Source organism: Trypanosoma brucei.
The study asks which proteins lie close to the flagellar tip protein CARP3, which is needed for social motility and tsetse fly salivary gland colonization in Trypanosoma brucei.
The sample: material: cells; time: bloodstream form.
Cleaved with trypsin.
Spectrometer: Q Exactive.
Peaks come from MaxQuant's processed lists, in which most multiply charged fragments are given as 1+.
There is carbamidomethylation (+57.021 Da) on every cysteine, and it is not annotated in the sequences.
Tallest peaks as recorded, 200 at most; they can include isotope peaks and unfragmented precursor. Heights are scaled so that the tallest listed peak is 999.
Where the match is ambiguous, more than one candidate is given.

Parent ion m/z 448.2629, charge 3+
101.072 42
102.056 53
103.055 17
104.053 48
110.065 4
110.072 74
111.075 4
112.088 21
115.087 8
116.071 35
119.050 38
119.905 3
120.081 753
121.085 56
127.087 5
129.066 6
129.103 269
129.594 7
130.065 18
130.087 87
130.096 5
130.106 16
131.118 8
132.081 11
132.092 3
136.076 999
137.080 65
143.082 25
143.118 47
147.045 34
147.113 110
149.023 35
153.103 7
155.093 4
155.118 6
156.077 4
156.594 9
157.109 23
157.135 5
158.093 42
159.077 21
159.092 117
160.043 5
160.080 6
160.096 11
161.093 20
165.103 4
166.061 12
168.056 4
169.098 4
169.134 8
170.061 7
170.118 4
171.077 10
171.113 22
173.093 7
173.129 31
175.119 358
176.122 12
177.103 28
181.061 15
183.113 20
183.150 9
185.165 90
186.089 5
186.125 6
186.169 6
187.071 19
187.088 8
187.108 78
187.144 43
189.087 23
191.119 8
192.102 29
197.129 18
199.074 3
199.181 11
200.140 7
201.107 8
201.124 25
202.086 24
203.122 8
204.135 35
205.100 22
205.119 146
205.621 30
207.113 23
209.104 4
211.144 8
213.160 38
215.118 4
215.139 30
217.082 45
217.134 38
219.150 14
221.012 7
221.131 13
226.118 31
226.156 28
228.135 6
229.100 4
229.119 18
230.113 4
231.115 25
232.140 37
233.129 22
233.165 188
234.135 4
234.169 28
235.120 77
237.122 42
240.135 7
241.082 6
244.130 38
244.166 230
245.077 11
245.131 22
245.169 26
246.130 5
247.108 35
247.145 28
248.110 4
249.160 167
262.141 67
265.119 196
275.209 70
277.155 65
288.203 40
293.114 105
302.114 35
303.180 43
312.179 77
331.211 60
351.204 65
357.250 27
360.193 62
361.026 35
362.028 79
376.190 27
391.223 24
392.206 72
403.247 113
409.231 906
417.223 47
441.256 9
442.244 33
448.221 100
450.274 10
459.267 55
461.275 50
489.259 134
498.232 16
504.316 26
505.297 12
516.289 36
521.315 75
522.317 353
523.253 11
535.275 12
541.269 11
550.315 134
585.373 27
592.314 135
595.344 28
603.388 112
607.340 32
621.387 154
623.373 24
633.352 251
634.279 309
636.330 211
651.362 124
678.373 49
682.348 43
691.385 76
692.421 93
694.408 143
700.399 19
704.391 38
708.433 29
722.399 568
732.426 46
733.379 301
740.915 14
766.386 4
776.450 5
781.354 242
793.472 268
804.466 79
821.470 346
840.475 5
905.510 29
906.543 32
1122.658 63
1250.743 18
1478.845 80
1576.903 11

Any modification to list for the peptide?
Nope.

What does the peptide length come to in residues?
11 residues.

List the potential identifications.
RFVFTAVLPHR
Posterior probability: 99%
Could also be: none found

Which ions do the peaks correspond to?
110.072 immonium H | 111.075 immonium H isotope | 112.088 immonium R-NH3 | 120.081 immonium F | 121.085 immonium F isotope | 143.118 AV-CO internal | 156.594 y2++ | 157.109 y1-H2O+ | 158.093 y1-NH3+ | 171.113 AV internal | 173.093 TA internal | 175.119 y1+ | 176.122 y1+ isotope | 183.150 LP-CO internal | 185.165 VL-CO internal | 186.169 VL-CO internal isotope | 205.119 y3++ | 205.621 y3++ isotope | 211.144 LP internal | 213.160 VL internal | 219.150 FV-CO internal | 235.120 PH internal | 247.145 FV internal | 312.179 y2+ | 391.223 y3-H2O+ | 392.206 y3-NH3+ | 403.247 b3+ | 409.231 y3+ | 459.267 b8-NH3++ | 522.317 y4+ | 550.315 b4+ | 621.387 y5+ | 623.373 a5+ | 633.352 b5-H2O+ | 651.362 b5+ | 692.421 y6+ | 694.408 a6+ | 704.391 b6-H2O+ | 722.399 b6+ | 776.450 y7-NH3+ | 793.472 y7+ | 821.470 b7+

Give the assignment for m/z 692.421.
Ion: y6+. m/z: 692.421. Corresponds to the last 6 residues (AVLPHR), charge 1+.

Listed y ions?
y1, y2, y3, y4, y5, y6 and y7.

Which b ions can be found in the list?
b3, b4, b5, b6 and b7.

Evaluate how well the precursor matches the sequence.
Since the calculated m/z is 448.2629, the error works out to -0.1 ppm.